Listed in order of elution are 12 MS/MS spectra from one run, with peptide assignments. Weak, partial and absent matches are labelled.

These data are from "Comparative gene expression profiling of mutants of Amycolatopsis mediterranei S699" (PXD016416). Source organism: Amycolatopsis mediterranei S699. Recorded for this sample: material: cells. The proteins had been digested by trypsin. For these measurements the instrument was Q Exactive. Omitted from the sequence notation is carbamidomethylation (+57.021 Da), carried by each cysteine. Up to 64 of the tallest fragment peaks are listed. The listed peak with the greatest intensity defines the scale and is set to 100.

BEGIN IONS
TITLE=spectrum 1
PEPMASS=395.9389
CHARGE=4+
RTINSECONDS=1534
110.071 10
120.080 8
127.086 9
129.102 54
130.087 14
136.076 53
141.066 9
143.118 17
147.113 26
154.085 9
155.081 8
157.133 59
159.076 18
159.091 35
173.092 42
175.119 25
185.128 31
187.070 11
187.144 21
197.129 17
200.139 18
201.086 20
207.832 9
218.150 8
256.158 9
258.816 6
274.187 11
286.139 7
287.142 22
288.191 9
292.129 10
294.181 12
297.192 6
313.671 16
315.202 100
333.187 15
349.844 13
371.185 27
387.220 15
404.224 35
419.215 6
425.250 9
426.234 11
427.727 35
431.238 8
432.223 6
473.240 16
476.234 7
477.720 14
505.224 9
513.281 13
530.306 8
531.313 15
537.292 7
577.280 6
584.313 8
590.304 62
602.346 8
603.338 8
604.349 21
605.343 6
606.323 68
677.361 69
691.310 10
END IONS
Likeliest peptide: NDDYKGDDKVHFK
Confidence: fairly high, 90%
Precursor error: -0.1 ppm
Peak assignments:
  110.071 immonium H
  120.080 immonium F
  129.102 y1-H2O
  130.087 y1-NH3
  136.076 immonium Y
  147.113 y1
  294.181 y2
  387.220 y6++
  431.238 y3
  473.240 y8++
  513.281 y4-NH3
  530.306 y4
  537.292 y9++

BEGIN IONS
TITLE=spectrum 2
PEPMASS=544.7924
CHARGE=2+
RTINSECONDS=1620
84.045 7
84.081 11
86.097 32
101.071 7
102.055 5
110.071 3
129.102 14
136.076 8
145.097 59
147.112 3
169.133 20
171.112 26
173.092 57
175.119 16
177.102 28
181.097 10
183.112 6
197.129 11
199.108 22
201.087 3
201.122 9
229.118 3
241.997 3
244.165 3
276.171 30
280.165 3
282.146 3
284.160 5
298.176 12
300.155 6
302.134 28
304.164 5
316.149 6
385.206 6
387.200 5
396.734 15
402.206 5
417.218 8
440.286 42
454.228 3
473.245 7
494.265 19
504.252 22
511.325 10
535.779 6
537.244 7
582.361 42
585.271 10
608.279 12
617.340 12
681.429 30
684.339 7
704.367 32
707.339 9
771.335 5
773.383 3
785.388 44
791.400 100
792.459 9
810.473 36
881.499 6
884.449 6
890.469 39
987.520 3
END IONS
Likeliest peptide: TPVSSLSGGQR
Confidence: fairly high, 90%
Precursor error: +7.4 ppm
Peak assignments:
  84.045 immonium Q-NH3
  86.097 immonium L/I
  101.071 immonium Q
  171.112 a2
  175.119 y1
  181.097 b2-H2O
  199.108 b2
  280.165 b3-H2O
  284.160 int PVS
  298.176 b3
  385.206 b4
  387.200 y8-H2O++
  417.218 y4
  454.228 b5-H2O
  494.265 y10++
  504.252 y5
  535.779 precursor-H2O++
  617.340 y6
  704.367 y7
  773.383 y8-H2O
  791.400 y8
  890.469 y9
  987.520 y10

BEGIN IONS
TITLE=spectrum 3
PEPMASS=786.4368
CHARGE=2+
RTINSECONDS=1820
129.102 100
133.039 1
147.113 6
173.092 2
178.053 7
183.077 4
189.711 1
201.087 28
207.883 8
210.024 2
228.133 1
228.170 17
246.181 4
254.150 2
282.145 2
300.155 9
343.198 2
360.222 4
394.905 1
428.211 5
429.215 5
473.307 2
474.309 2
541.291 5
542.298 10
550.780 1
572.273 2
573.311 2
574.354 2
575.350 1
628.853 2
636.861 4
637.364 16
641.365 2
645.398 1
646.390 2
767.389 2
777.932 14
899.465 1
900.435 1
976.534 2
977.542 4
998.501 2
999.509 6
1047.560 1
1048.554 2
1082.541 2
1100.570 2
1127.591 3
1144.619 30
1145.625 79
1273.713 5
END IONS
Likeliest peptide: EAVKPATTEATLNVK
Confidence: high, 99%
Precursor error: +1.5 ppm
Peak assignments:
  129.102 y1-H2O
  147.113 y1
  173.092 a2
  183.077 b2-H2O
  201.087 b2
  228.170 y2-H2O
  246.181 y2
  282.145 b3-H2O
  300.155 b3
  343.198 y3-NH3
  360.222 y3
  473.307 y4
  574.354 y5
  636.861 y12++
  645.398 y6
  976.534 y9
  1047.560 y10
  1048.554 y10 isotope
  1082.541 b11-NH3
  1127.591 y11-NH3
  1144.619 y11

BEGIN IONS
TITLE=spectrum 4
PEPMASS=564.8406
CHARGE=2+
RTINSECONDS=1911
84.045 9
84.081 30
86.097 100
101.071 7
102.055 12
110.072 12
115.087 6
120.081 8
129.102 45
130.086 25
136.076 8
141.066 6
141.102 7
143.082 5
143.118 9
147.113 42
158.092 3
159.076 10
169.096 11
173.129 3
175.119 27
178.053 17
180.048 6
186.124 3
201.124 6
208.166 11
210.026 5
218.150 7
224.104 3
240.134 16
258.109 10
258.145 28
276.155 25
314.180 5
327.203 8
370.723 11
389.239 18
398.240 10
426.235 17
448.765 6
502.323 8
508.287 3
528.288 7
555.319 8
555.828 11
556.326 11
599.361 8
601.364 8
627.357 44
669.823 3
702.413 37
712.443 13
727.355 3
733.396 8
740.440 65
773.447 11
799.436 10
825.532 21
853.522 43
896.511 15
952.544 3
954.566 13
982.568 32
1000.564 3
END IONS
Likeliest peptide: RGVGGTVLLEK
Confidence: high, 99%
Precursor error: +0.3 ppm
Peak assignments:
  84.045 immonium E-H2O
  84.081 immonium K-NH3
  86.097 immonium L/I
  102.055 immonium E
  129.102 y1-H2O
  130.086 y1-NH3
  141.066 int GT-H2O
  147.113 y1
  159.076 int GT
  173.129 int TV-CO
  201.124 int TV
  258.145 y2-H2O
  276.155 y2
  314.180 b7++
  370.723 b8++
  389.239 y3
  502.323 y4
  528.288 b6
  556.326 precursor-NH3++
  599.361 a7
  627.357 b7
  712.443 a8
  740.440 b8
  825.532 a9
  853.522 b9
  954.566 y10-H2O
  982.568 b10

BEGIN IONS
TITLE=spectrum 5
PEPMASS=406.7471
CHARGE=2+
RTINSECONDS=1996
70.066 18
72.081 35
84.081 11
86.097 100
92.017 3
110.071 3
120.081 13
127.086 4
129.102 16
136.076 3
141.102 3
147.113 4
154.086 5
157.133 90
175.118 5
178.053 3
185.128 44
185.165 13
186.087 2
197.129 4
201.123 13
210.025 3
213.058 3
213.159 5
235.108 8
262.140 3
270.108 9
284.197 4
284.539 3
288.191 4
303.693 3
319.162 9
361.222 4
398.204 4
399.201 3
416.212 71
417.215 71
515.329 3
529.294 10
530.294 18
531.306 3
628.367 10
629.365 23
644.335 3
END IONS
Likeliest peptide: ALVLPGDK
Confidence: high, 99%
Precursor error: -0.9 ppm
Peak assignments:
  70.066 immonium P
  72.081 immonium V
  84.081 immonium K-NH3
  86.097 immonium L/I
  129.102 y1-H2O
  147.113 y1
  157.133 a2
  185.128 b2
  185.165 int LV-CO
  213.159 int LV
  262.140 y2
  270.108 int PGD
  284.197 b3
  319.162 y3
  398.204 y4-H2O
  416.212 y4
  529.294 y5
  628.367 y6

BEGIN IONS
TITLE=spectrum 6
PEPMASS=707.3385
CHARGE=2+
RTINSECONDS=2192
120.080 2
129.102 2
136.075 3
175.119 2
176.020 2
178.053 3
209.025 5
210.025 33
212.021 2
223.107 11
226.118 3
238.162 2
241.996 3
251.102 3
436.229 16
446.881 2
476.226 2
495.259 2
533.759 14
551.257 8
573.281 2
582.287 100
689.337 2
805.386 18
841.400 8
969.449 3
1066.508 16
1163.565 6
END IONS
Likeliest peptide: SYPPQTSYEVSR
Confidence: fairly high, 90%
Precursor error: +3.7 ppm
Peak assignments:
  136.075 immonium Y
  175.119 y1
  223.107 a2
  226.118 int PQ
  251.102 b2
  476.226 y8-H2O++
  533.759 y9++
  573.281 y10-H2O++
  582.287 y10++
  841.400 y7
  969.449 y8
  1066.508 y9
  1163.565 y10

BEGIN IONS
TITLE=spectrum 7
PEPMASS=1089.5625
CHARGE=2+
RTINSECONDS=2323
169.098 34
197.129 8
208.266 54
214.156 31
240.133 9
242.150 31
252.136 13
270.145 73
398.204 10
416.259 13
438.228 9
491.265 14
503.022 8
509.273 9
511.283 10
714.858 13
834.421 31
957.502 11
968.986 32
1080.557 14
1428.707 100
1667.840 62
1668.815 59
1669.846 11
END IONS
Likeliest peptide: QIPATPAAPASTDQQVADLQR
Confidence: fairly high, 90%
Precursor error: +1.3 ppm
Peak assignments:
  169.098 int PA
  214.156 a2
  240.133 int PAA
  242.150 b2
  252.136 int PAT-H2O
  270.145 int PAT
  416.259 y3
  509.273 int PATPAA
  511.283 b5
  714.858 y13++
  834.421 y16++
  957.502 y8
  968.986 y19++
  1080.557 precursor-H2O++
  1428.707 y13
  1667.840 y16

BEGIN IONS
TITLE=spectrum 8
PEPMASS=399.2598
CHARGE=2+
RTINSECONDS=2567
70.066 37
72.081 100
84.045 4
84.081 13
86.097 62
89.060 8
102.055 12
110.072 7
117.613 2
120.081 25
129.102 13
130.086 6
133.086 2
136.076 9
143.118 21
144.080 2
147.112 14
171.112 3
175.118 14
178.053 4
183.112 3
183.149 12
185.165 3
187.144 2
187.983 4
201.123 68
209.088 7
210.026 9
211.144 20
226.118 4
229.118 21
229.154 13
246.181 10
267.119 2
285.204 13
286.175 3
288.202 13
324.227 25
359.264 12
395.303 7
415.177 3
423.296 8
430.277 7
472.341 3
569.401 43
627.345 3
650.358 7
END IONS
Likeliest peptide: VEPLLVK
Confidence: high, 98%
Precursor error: -1.0 ppm
Peak assignments:
  70.066 immonium P
  72.081 immonium V
  84.045 immonium E-H2O
  84.081 immonium K-NH3
  86.097 immonium L/I
  102.055 immonium E
  129.102 y1-H2O
  130.086 y1-NH3
  147.112 y1
  183.149 int PL-CO
  201.123 a2
  211.144 int PL
  229.118 b2
  229.154 y2-NH3
  246.181 y2
  285.204 y5++
  324.227 int PLL
  359.264 y3
  423.296 int PLLV
  569.401 y5

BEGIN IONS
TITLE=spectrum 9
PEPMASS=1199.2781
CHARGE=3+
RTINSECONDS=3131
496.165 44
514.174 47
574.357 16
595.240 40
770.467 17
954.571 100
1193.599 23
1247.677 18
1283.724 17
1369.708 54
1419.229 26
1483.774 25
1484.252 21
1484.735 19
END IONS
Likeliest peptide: QEGDTVEVDEPLLEISTDKVDTEVPSPVAGTVVK
Confidence: low, 60%
Runners-up: other [low, 40%]
Peak assignments:
  514.174 b5-NH3
  574.357 y6
  770.467 y8
  954.571 y10
  1193.599 precursor-NH3+++
  1247.677 y24++
  1283.724 y13
  1369.708 y26++
  1419.229 y27++
  1483.774 y28++

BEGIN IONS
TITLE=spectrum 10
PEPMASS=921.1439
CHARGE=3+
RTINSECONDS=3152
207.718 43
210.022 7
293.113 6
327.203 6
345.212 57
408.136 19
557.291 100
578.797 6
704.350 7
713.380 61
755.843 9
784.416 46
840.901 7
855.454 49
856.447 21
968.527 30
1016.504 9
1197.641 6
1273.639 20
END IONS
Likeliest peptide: GLPQGHGLNAATGVYEDLLAAGVPDPTK
Confidence: fairly high, 90%
Precursor error: +0.6 ppm
Peak assignments:
  293.113 int YE
  327.203 y3-H2O
  345.212 y3
  408.136 int YED
  557.291 y5
  578.797 b13-H2O++
  713.380 y7
  784.416 y8
  840.901 b17++
  855.454 y9
  856.447 b9-H2O
  1016.504 b21-NH3++

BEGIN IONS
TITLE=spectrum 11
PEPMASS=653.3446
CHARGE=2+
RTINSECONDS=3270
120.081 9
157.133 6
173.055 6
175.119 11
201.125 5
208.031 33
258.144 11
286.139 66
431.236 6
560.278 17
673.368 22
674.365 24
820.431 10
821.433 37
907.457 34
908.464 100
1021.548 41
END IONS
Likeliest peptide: DGLLSFLEQQR
Confidence: high, 99%
Precursor error: +1.7 ppm
Peak assignments:
  120.081 immonium F
  173.055 b2
  175.119 y1
  201.125 int LS
  258.144 a3
  286.139 b3
  431.236 y3
  560.278 y4
  673.368 y5
  820.431 y6
  907.457 y7

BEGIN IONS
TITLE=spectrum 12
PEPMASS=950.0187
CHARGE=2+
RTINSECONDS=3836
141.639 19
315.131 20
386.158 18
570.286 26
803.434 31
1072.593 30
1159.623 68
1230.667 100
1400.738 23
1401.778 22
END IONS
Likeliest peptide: ADQLAAVASGLVSLTQGAAR
Confidence: fairly high, 90%
Precursor error: +0.4 ppm
Peak assignments:
  315.131 b3
  570.286 b6
  803.434 y8
  1072.593 y11
  1159.623 y12
  1230.667 y13